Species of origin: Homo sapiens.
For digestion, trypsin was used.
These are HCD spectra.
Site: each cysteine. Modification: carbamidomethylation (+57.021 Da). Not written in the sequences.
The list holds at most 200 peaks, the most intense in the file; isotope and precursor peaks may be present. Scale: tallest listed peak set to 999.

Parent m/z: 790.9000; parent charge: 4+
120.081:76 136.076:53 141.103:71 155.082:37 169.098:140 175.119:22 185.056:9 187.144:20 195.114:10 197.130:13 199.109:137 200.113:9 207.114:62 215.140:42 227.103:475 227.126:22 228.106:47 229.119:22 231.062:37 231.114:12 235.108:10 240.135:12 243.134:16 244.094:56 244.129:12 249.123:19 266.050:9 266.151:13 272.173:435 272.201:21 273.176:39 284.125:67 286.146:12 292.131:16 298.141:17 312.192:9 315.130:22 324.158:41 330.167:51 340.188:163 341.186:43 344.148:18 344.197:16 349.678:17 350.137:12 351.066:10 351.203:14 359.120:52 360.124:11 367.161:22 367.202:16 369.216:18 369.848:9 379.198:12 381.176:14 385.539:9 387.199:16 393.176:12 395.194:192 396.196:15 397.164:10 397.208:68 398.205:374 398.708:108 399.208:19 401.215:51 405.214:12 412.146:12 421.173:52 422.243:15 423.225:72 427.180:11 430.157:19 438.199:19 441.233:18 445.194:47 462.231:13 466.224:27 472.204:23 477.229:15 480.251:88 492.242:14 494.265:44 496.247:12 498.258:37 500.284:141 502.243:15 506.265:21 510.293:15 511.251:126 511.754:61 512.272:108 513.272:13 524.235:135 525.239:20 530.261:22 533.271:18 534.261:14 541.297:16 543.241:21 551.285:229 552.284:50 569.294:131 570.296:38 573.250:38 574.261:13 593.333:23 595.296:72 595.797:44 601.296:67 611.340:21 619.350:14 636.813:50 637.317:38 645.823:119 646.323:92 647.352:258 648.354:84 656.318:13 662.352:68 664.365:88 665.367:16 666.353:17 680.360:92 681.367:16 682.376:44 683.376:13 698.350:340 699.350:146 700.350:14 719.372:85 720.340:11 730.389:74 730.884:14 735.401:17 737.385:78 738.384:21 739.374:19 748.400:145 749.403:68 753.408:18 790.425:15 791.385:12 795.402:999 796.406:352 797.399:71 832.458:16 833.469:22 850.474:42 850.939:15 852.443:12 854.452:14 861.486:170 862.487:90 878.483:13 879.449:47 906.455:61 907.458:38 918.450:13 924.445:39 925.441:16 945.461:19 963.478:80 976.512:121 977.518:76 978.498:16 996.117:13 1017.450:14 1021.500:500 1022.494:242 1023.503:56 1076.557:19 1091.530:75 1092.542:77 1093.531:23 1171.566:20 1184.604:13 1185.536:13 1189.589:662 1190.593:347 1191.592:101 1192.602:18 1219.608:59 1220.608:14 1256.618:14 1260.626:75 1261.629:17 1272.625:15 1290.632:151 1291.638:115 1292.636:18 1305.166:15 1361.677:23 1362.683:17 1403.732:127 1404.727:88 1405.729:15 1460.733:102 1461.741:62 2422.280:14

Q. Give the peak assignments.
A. {"175.12": "y1", "272.17": "y2", "401.22": "y3", "530.26": "y4", "601.30": "y5", "698.35": "y6", "349.68": "y6^2", "795.40": "y7", "398.21": "y7^2", "924.45": "y8", "1021.50": "y9", "511.25": "y9^2", "1092.54": "y10", "1189.59": "y11", "595.30": "y11^2", "1260.63": "y12", "1361.68": "y13", "850.94": "y16^2", "879.45": "y17^2", "387.20": "b3", "500.28": "b4", "647.35": "b5", "748.40": "b6", "861.49": "b7", "976.51": "b8", "1219.61": "b10", "1290.63": "b11", "645.82": "b11^2", "1403.73": "b12", "1460.73": "b13", "502.24": "y9-H2O^2", "730.39": "b6-H2O", "422.24": "b7-H2O^2", "480.25": "b8-NH3^2", "1272.63": "b11-H2O", "636.81": "b11-H2O^2", "141.10": "int. AP-CO", "155.08": "int. GP", "169.10": "int. AP", "187.14": "int. TL-CO", "195.11": "int. PP", "197.13": "int. TL-H2O", "199.11": "int. PE-CO", "215.14": "int. TL", "227.10": "int. PE", "229.12": "int. LD", "231.06": "int. DD", "231.11": "int. FT-H2O", "240.14": "int. APA", "243.13": "int. EL", "244.09": "int. DQ", "249.12": "int. FT", "266.15": "int. PAP", "284.13": "int. GPE", "298.14": "int. APE", "315.13": "int. DQA", "324.16": "int. PEP", "330.17": "int. TLD", "340.19": "int. PEL", "344.15": "int. LDD", "359.12": "int. DDQ", "395.19": "int. PAPE", "397.21": "int. LGPE", "430.16": "int. DDQA", "441.23": "int. PELT", "445.19": "int. TLDD", "472.20": "int. LDDQ", "512.27": "int. PELTA", "524.24": "int. PPAEE", "120.08": "imm(F)", "200.11": "int. PE-CO M+1", "228.11": "int. PE M+1", "273.18": "y2 M+1", "360.12": "int. DDQ M+1", "396.20": "int. PAPE M+1", "398.71": "y7^2 M+1", "399.21": "y7^2 M+2", "511.75": "y9^2 M+1", "513.27": "int. PELTA M+1", "525.24": "int. PPAEE M+1", "595.80": "y11^2 M+1", "637.32": "b11-H2O^2 M+1", "646.32": "b11^2 M+1", "648.35": "b5 M+1", "699.35": "y6 M+1", "700.35": "y6 M+2", "749.40": "b6 M+1", "796.41": "y7 M+1", "862.49": "b7 M+1", "925.44": "y8 M+1", "977.52": "b8 M+1", "1022.49": "y9 M+1", "1023.50": "y9 M+2", "1190.59": "y11 M+1", "1191.59": "y11 M+2", "1192.60": "y11 M+3", "1220.61": "b10 M+1", "1261.63": "y12 M+1", "1291.64": "b11 M+1", "1292.64": "b11 M+2", "1362.68": "y13 M+1", "1404.73": "b12 M+1", "1405.73": "b12 M+2", "1461.74": "b13 M+1"}

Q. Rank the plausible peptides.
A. RETLFTLDDQALGPELTAPAPEPPAEEPR [99%]

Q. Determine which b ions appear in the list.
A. b3, b4, b5, b6, b7, b8, b10, b11, b12 and b13.

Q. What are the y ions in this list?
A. y1, y2, y3, y4, y5, y6, y7, y8, y9, y10, y11, y12, y13, y16 and y17.

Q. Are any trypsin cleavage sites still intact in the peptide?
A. Missed cleavage count: 1; located after R1.